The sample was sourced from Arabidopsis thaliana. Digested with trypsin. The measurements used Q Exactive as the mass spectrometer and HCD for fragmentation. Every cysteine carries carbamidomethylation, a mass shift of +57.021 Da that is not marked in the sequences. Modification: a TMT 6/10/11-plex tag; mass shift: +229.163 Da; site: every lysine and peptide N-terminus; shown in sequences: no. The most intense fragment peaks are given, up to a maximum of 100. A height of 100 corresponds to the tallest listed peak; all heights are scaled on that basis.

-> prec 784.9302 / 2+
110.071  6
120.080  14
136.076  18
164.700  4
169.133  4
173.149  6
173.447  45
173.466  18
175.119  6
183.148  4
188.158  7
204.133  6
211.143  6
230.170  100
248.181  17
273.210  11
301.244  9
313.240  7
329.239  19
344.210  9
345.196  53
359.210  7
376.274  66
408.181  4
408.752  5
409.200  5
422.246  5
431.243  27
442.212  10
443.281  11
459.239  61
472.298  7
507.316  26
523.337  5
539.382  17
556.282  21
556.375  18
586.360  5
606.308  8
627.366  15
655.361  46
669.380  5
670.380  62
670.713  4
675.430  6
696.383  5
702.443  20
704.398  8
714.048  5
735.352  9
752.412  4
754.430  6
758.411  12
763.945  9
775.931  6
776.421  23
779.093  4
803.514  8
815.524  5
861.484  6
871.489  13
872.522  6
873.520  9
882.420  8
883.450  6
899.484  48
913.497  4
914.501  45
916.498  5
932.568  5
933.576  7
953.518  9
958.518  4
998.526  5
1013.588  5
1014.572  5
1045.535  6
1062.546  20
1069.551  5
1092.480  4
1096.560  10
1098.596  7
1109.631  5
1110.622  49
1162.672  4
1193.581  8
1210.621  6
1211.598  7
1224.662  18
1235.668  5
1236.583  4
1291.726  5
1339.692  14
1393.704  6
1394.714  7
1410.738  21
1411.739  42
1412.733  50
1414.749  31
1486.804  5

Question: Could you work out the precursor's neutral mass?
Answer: Subtract 1.00728 from the m/z and multiply the result by 2: 1567.846 Da.

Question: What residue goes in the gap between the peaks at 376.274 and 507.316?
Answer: They sit 131.042 apart, and that matches methionine (M) (residue mass 131.040).

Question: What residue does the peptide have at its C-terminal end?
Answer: Lysine, written K.

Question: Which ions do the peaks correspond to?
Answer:
imm(Y) 136.076
tag ion 230.170
b1 345.196
y1 376.274
a2 431.243
b2-NH3 442.212
b2 459.239
y2 507.316
a4 627.366
b4 655.361
y3 670.380
internal PVMIYM 735.352
precursor-H2O++ 775.931
precursor-NH3++ 776.421
a6 871.489
b6 899.484
y5 914.501
b7 1062.546
y7 1110.622
b8 1193.581
y8 1224.662

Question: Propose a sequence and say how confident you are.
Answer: DNPVMIYMK
Chance of being right: 99%

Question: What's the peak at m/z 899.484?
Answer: Assignment for m/z 899.484: b6, i.e. the first 6 residues (DNPVMI), charge 1+.

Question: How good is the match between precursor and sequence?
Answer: The theoretical value, m/z 784.9327, yields a relative error of -3.2 ppm.

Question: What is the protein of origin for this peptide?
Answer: Monothiol glutaredoxin-S15, mitochondrial (GRXS15, Q8LBK6), residues 75 to 83 (not unique: other genes encoding it, 1).

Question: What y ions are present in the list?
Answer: y1, y2, y3, y5, y7 and y8.